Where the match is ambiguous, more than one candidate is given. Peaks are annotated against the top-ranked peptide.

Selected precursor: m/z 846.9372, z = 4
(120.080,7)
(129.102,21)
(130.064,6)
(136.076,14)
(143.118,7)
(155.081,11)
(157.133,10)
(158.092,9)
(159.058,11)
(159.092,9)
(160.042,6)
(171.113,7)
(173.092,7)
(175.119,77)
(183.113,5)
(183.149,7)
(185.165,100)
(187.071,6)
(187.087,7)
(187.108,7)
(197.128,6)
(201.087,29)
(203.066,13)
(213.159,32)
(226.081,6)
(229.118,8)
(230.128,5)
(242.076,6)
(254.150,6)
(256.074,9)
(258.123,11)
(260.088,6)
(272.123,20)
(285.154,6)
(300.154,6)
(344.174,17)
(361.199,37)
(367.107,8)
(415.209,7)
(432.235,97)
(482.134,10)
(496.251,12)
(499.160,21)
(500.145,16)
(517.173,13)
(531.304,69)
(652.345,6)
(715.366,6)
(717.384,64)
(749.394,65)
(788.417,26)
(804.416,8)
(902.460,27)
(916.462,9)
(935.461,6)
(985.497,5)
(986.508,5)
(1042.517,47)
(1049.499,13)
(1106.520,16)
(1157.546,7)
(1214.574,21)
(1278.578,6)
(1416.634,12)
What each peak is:
136.08,imm(Y)
158.09,y1-NH3
173.09,a2
175.12,y1
201.09,b2
242.08,int DSG-H2O
254.15,int PGV
260.09,int DSG
272.12,b3
285.15,int LNG
300.15,int IAD
496.25,y4
652.35,y6
749.39,y7
935.46,y9
1049.50,y10
Sequence: AEAISSALNKPVIADDSGLAIDALNGEPGVYSAR (60%)

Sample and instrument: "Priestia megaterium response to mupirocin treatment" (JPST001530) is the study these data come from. organism=Priestia megaterium NBRC 15308 = ATCC 14581. Sample conditions: strain: NBRC 15308 (ATCC 14581). Digestion: trypsin. Mass spectrometer: Q Exactive.